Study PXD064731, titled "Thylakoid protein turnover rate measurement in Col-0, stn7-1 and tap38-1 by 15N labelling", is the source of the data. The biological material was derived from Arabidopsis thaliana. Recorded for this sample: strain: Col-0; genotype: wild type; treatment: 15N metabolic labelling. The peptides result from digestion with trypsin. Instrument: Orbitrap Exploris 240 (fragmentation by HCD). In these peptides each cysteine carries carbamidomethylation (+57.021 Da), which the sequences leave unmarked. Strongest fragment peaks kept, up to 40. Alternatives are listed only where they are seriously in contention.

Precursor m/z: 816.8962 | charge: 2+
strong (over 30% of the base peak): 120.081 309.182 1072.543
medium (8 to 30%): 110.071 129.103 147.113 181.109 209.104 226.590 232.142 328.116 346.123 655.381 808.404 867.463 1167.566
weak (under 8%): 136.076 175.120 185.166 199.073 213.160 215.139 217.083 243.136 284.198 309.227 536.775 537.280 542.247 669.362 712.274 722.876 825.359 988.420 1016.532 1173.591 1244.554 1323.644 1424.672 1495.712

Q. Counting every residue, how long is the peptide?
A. Its length is 13 residues.

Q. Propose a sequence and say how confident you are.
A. HADCIDLYQQLEK
Reliability: 99%
Alternative assignments: -

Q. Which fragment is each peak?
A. 110.071 -> immonium H | 129.103 -> y1-H2O | 136.076 -> immonium Y | 147.113 -> y1 | 181.109 -> a2 | 209.104 -> b2 | 712.274 -> b6 | 825.359 -> b7 | 988.420 -> b8 | 1244.554 -> b10 | 1424.672 -> y11 | 1495.712 -> y12

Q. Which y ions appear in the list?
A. y1, y11 and y12.